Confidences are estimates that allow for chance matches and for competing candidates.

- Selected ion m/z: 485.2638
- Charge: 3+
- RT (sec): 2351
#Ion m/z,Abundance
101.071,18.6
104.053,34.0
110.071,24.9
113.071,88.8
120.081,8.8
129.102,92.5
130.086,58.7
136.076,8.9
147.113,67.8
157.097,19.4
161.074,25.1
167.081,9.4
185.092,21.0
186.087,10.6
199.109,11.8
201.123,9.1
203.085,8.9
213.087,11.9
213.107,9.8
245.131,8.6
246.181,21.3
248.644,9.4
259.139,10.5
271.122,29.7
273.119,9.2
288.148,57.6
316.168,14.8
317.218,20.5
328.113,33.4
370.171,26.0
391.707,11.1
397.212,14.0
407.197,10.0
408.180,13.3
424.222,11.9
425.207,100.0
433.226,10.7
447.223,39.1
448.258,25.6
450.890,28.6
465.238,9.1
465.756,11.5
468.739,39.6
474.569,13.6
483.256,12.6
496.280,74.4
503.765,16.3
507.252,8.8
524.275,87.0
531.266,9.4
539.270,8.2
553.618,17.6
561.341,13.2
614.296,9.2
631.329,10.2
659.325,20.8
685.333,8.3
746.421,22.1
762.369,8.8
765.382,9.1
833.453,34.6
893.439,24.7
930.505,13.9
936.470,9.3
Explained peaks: 147.113 -> y1; 246.181 -> y2; 317.218 -> y3; 448.258 -> y4; 561.341 -> y5; 746.421 -> y7; 833.453 -> y8; 930.505 -> y9; 465.756 -> y9^2+; 288.148 -> b2; 425.207 -> b3; 213.107 -> b3^2+; 524.275 -> b4; 765.382 -> b7; 893.439 -> b8; 447.223 -> b8^2+; 503.765 -> b9^2+; 129.102 -> y1-H2O; 130.086 -> y1-NH3; 271.122 -> b2-NH3; 407.197 -> b3-H2O; 408.180 -> b3-NH3; 507.252 -> b4-NH3; 397.212 -> a3; 496.280 -> a4; 157.097 -> internal PS-CO; 167.081 -> internal PS-H2O; 185.092 -> internal PS; 186.087 -> internal GQ; 203.085 -> internal MA; 245.131 -> internal IM; 273.119 -> internal SGQ; 316.168 -> internal IMA; 370.171 -> internal PSGQ; 483.256 -> internal PSGQI; 614.296 -> internal PSGQIM; 101.071 -> immonium Q; 104.053 -> immonium M; 110.071 -> immonium H
First choice: MRHVPSGQIMAVK
Match probability: 99%
Monoisotopic mass: 1452.7694 Da
Share of listed intensity explained: 72%
Backbone bonds with an ion: 11 of 12

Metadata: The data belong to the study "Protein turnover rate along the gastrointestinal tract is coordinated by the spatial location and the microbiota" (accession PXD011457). The sample under study is from Mus musculus. Peptides were generated by digestion with trypsin. Method used for fragmentation: HCD.